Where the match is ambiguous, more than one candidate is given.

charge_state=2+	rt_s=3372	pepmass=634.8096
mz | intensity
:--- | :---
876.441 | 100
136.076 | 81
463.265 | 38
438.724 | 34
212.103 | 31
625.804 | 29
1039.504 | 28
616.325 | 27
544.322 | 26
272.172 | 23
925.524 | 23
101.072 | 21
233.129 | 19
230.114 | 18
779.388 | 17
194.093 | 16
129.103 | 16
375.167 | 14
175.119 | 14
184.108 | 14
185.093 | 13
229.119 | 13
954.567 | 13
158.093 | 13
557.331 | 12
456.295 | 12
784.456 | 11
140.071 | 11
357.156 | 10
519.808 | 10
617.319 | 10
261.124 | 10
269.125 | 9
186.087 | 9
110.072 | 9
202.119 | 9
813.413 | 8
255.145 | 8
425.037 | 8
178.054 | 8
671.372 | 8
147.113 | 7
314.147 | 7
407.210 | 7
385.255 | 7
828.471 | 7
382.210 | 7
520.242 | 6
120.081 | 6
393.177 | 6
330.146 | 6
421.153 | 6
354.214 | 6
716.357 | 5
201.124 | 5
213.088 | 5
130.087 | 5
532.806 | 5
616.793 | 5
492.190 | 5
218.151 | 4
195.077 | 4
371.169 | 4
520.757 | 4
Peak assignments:
175.119  y1 +R
272.172  y2 +P
385.255  y3 +L
456.295  y4 +A
616.325  y5 +C[Carbamidomethyl]
779.388  y6 +Y
876.441  y7 +P
438.724  y7^2
1039.504  y8 +Y
230.114  b2 +QT
393.177  b3 +Y
158.093  y1-17
255.145  y2-17
212.103  b2-18
213.088  b2-17
375.167  b3-18
101.072  a1
202.119  a2
625.804  prec-18^2
233.129  internal YP-28
261.124  internal YP
421.153  internal PYC[Carbamidomethyl]
492.190  internal PYC[Carbamidomethyl]A
136.076  imm(Y)
Interpretation: QTYPYC[Carbamidomethyl]ALPR
Confidence: very strong
Formula: C57H85N15O16S
Calculated mass: 1267.6019 Da
Explained intensity: 58%
Protein match: Ataxin-7-like protein 2 (ATXN7L2, Q5T6C5)

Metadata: Sample from Homo sapiens. The sample: treatment: SP1 motif DNA; method: label-free; reduction/alkylation: DTT and iodoacetamide. Digestion protease: trypsin. Fragmentation: HCD.